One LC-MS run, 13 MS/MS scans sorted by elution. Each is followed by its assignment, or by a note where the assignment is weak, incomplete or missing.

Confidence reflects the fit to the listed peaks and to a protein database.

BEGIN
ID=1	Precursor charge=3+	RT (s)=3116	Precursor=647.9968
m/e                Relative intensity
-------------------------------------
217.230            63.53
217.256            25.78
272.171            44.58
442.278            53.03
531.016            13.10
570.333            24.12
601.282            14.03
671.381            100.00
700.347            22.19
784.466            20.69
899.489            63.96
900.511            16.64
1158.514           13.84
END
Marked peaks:
272.171,y2
442.278,y4
570.333,y5
671.381,y6
700.347,b7
784.466,y7
899.489,y8
1158.514,b12
Suggested sequence: TFHTGGVASNADITQGLPR
Match confidence: 90%
Other contenders: nothing close

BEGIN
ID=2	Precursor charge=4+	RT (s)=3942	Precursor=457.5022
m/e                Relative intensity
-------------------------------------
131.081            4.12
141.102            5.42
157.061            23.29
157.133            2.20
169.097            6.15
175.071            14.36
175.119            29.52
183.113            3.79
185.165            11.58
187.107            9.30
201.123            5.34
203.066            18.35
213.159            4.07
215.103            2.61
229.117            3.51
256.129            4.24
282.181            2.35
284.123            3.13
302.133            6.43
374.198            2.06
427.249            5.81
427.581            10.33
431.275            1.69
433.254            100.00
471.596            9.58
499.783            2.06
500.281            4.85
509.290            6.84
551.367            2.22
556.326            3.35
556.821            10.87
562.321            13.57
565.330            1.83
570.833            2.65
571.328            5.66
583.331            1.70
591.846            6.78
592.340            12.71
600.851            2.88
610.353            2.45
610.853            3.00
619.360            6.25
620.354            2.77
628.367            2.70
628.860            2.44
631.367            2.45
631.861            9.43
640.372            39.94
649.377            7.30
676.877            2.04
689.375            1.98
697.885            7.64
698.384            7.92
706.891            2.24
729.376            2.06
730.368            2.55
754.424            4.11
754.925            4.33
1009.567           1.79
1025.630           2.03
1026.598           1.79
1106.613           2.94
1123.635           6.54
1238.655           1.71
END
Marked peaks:
141.102,internal PA-CO
169.097,internal PA
175.071,a2
175.119,y1
185.165,internal VL-CO
187.107,internal DV-CO
201.123,internal LD-CO
203.066,b2
213.159,internal VL
215.103,internal DV
229.117,internal LD
282.181,internal PAL
284.123,b3-H2O
302.133,b3
374.198,y6^2+
433.254,y11^3+
471.596,y12^3+
499.783,y8-H2O^2+
500.281,y8-NH3^2+
509.290,y13^3+
551.367,internal PALLR
556.326,y9-H2O^2+
556.821,y9-NH3^2+
565.330,y9^2+
591.846,y10-H2O^2+
592.340,y10-NH3^2+
600.851,y10^2+
640.372,y11-H2O^2+
649.377,y11^2+
697.885,y12-H2O^2+
698.384,y12-NH3^2+
706.891,y12^2+
729.376,y6-H2O
730.368,y6-NH3
754.424,y13-H2O^2+
754.925,y13-NH3^2+
Suggested sequence: SDVLDPALLRPGRFDR
Match confidence: 99%
Other contenders: nothing close

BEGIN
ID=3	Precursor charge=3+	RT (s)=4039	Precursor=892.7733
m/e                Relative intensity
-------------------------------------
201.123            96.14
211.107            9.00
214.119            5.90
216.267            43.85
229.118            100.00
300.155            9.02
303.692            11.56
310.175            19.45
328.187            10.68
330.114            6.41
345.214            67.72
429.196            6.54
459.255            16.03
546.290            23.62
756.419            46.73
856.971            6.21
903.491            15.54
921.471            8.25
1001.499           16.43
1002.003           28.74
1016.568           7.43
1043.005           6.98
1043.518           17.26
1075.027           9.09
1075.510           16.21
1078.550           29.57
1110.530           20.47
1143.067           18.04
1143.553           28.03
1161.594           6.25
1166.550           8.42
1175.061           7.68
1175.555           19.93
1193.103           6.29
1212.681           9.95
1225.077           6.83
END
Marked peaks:
201.123,a2
211.107,b2-H2O
229.118,b2
300.155,internal VEA
310.175,b3-H2O
328.187,b3
345.214,y3
459.255,y4
546.290,y5
756.419,y7
856.971,y15^2+
903.491,y8
1001.499,y17^2+
1002.003,y17^2+ M+1
1016.568,y9
1075.027,y18^2+
1110.530,y19^2+
1143.067,y20-CH4SO^2+
1166.550,b20^2+
1175.061,y20^2+
1175.555,y20^2+ M+1
1212.681,y11
Suggested sequence: EVVEAM(+15.99)C(+57.02)ENTERPVIFPISNPTK
Match confidence: 99%
Other contenders: nothing close

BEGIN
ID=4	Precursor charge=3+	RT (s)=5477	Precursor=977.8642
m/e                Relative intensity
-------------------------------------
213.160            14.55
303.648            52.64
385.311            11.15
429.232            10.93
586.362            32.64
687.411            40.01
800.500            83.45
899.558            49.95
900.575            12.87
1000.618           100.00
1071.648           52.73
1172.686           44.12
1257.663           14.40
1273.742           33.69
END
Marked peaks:
213.160,b2
429.232,b4
586.362,y5
687.411,y6
800.500,y7
899.558,y8
1000.618,y9
1071.648,y10
1172.686,y11
1257.663,b12
1273.742,y12
Suggested sequence: LVSEVASKTNDIAGDGTTTATVLTQAIVR
Match confidence: 90%
Other contenders: nothing close

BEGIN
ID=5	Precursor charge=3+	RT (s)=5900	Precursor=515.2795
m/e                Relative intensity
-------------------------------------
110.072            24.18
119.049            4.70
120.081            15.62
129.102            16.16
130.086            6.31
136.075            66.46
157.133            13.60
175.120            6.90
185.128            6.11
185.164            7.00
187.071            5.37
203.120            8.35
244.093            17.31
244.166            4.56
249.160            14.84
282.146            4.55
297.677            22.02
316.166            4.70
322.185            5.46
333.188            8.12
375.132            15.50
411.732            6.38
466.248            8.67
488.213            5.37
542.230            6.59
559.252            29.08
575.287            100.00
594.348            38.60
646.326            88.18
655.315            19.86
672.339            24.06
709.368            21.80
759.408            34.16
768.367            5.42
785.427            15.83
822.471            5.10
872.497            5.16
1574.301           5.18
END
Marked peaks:
157.133,internal LA-CO
175.120,y1
185.128,internal LA
244.093,b2
316.166,y3-NH3
333.188,y3
375.132,b3
488.213,b4
542.230,b5-NH3
559.252,b5
575.287,y6
646.326,y7
655.315,b6-NH3
672.339,b6
759.408,y8
785.427,b7
872.497,y9
Suggested sequence: NEMLALILAGGQGTR
Match confidence: 99%
Other contenders: nothing close

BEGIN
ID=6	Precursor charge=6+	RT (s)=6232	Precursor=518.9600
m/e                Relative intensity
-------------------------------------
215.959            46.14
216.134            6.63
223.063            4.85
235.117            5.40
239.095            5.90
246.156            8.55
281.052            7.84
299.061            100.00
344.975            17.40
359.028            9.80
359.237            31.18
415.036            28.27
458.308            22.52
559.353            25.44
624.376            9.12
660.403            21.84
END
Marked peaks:
216.134,b2
246.156,y2
359.237,y3
458.308,y4
559.353,y5
660.403,y6
Suggested sequence: SKPHVNIGTIGHVDHGKTTLTAAITTVLAR
Match confidence: 60%
Other contenders: something else 40%

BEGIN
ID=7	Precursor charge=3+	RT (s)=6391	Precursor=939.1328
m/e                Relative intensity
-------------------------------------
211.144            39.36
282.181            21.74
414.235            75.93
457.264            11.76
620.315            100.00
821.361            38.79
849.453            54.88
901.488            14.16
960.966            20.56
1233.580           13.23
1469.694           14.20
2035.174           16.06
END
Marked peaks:
620.315,y5
821.361,b7
849.453,y7
1233.580,b11
1469.694,y13
Suggested sequence: DSEFDKVIGLEIGADDYVTKPFSNR
Match confidence: 60%
Other contenders: something else 40%

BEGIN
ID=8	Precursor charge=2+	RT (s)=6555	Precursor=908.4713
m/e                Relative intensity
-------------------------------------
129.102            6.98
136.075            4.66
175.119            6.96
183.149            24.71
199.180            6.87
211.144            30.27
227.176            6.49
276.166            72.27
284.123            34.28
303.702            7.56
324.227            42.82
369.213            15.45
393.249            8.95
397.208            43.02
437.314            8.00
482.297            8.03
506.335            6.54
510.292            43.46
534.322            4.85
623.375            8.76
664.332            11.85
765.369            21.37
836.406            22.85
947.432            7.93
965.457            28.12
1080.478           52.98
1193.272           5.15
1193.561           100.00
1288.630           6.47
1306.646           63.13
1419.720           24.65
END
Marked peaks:
175.119,y1
183.149,internal PL-CO
199.180,internal LL-CO
211.144,internal PL
227.176,internal LL
276.166,y2
284.123,b3
324.227,internal PLL
369.213,a4
397.208,b4
437.314,internal PLLI
482.297,a5
510.292,b5
623.375,b6
664.332,y6
765.369,y7
836.406,y8
947.432,y9-H2O
965.457,y9
1080.478,y10
1193.561,y11
1288.630,y12-H2O
1306.646,y12
1419.720,y13
Suggested sequence: DAPLLILDEATSSVDTR
Match confidence: 99%
Other contenders: nothing close

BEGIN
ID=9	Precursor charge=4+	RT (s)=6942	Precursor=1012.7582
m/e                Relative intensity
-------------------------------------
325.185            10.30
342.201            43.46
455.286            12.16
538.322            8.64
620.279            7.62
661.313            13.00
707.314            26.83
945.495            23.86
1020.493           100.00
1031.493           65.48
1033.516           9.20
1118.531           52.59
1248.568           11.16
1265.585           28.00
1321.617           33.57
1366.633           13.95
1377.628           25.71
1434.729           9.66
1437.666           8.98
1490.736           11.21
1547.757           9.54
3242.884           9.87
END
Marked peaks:
325.185,internal PNI
342.201,b3
455.286,b4
620.279,y5
707.314,y6
1031.493,y9
1118.531,y10
1248.568,y11-NH3
1265.585,y11
1366.633,y12
1437.666,y13
1547.757,y14-H2O
Suggested sequence: DLLLQTLPGYLSGKIEPQAQDDSQATFSPNISSQEEK
Match confidence: 90%
Other contenders: nothing close

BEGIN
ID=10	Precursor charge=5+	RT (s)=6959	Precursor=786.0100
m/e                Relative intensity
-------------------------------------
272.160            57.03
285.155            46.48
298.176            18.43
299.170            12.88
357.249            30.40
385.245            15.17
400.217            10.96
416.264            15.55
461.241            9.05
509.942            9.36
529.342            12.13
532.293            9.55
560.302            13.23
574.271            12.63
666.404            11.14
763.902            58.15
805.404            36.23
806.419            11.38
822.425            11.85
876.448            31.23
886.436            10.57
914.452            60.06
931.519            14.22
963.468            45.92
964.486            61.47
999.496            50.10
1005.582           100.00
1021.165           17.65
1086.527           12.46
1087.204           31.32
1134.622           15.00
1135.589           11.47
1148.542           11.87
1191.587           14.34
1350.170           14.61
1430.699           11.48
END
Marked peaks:
272.160,b3
285.155,internal QGV
298.176,internal PVT
299.170,internal LQG
357.249,a4
385.245,b4
400.217,internal SALQ
416.264,y4
461.241,internal PVTY
529.342,y5
560.302,internal PVTYV
666.404,y6
763.902,y14^2+
914.452,y17^2+
999.496,y19^2+
1005.582,y9
1021.165,y28^3+
1086.527,y30^3+
1134.622,y10
1148.542,y22-NH3^2+
1191.587,b23-H2O^2+
Suggested sequence: LSALQGVPVTYVFTHDSIAVGEDGPTHEPIEHLAGLR
Match confidence: 90%
Other contenders: nothing close

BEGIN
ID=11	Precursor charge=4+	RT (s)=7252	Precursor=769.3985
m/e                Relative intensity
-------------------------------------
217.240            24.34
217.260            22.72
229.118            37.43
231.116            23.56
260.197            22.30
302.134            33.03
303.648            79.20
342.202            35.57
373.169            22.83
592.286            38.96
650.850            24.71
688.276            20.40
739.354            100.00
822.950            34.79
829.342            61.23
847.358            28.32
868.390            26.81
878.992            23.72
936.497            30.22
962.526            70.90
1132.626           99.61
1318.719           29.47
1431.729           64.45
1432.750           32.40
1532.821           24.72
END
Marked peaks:
231.116,b2
260.197,y2
302.134,internal EAT
342.202,internal DIL
373.169,internal ATEA
650.850,y12-NH3^2+
829.342,b8-H2O
847.358,b8
878.992,y16^2+
962.526,y8
1132.626,y10
Suggested sequence: MVDEATEALGSVDILVNNAGITNDKLMLK
Match confidence: 60%
Other contenders: something else 40%

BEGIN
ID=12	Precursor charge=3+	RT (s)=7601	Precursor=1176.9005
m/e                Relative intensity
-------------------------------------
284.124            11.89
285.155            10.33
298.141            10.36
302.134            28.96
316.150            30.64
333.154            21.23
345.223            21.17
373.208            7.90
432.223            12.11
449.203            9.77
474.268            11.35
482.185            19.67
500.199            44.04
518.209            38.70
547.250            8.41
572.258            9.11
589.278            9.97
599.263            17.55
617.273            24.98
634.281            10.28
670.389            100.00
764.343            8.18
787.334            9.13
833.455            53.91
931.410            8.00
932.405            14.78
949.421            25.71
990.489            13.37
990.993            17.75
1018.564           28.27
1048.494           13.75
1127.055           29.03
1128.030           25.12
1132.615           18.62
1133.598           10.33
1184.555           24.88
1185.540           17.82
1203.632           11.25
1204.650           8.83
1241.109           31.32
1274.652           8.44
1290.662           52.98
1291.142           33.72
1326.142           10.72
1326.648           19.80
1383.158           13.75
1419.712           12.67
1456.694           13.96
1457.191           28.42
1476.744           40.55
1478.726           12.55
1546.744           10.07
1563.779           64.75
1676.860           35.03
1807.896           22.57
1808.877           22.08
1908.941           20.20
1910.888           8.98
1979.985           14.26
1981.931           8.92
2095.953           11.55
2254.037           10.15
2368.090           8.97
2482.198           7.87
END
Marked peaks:
284.124,internal VSD-H2O
285.155,internal NAV
298.141,b3-H2O
302.134,internal VSD
316.150,b3
333.154,internal FNA
345.223,y3
432.223,internal VFNA
449.203,internal SDVF
474.268,y4
500.199,b5-H2O
518.209,b5
589.278,a6
599.263,b6-H2O
617.273,b6
670.389,y6
764.343,b7
833.455,y7
931.410,b9-H2O
932.405,b9-NH3
949.421,b9
990.489,y19^2+
990.993,y19^2+ M+1
1018.564,y9
1048.494,b10
1127.055,y22^2+
1132.615,y10
1184.555,y23^2+
1203.632,y11
1241.109,y24^2+
1290.662,y12
1326.142,y26^2+
1326.648,y26^2+ M+1
1383.158,y27^2+
1419.712,y13
1456.694,y28^2+
1457.191,y28^2+ M+1
1476.744,y14
1546.744,y15-NH3
1563.779,y15
1676.860,y16
1807.896,y17
1908.941,y18
1979.985,y19
2368.090,y23
Suggested sequence: SEVSDVFNAVIDGTDATMLSGESANGKYPVEAVR
Match confidence: 99%
Other contenders: nothing close

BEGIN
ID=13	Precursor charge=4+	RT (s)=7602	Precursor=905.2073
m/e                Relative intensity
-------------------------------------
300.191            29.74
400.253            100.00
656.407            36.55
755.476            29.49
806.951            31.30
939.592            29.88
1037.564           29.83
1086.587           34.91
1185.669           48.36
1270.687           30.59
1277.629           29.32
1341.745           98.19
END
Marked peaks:
300.191,b3
400.253,y4
656.407,y6
755.476,y7
806.951,y16^2+
939.592,y9
1037.564,y20^2+
1185.669,y11
1341.745,y13
Suggested sequence: TVVWNGPM(+15.99)GVFENPDFQAGTIGVMDAIVKQPGVK
Match confidence: 90%
Other contenders: nothing close

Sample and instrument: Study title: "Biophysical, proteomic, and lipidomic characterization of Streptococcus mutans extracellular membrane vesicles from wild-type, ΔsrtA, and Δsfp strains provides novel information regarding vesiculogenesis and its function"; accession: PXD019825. The sample was taken from Streptococcus mutans serotype C. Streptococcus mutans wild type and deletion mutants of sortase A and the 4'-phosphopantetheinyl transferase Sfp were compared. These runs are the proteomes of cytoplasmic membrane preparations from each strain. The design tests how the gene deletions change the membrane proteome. Peptides were produced with trypsin as the protease. MS used: Q Exactive HF.